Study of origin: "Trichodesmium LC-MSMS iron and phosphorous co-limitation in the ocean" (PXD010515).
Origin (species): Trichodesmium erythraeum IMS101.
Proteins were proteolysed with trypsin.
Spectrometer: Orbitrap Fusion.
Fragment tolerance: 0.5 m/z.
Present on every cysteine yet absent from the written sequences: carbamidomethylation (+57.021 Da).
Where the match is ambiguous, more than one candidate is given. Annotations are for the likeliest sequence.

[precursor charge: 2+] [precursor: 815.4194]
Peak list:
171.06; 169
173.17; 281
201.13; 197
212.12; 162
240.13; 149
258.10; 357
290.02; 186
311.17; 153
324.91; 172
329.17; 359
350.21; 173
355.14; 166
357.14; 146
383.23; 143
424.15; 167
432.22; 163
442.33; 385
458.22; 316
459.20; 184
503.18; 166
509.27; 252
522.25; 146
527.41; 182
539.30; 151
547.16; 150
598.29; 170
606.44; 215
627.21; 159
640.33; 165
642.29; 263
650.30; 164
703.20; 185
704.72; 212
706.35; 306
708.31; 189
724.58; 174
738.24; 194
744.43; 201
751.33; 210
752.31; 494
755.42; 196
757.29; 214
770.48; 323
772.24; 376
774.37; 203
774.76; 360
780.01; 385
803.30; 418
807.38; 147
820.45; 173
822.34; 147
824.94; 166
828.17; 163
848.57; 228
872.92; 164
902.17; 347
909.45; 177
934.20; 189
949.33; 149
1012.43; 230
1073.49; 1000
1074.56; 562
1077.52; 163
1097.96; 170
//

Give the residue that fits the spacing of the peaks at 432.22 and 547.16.
The gap is 114.94, which matches aspartate (D), residue mass 115.03.

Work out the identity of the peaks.
* 432.22 = y_4
* 547.16 = y_5
* 1073.49 = y_10
* 772.24 = y_14++
* 201.13 = b_2
* 329.17 = b_3
* 458.22 = b_4
* 311.17 = b_3-H2O
* 539.30 = b_5-H2O
* 751.33 = b_7-NH3
* 173.17 = a_2
* 1074.56 = y_10 isotope

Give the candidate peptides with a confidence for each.
SLQEVPNLTTDDVAK (confidence 99%)

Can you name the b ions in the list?
b2, b3 and b4.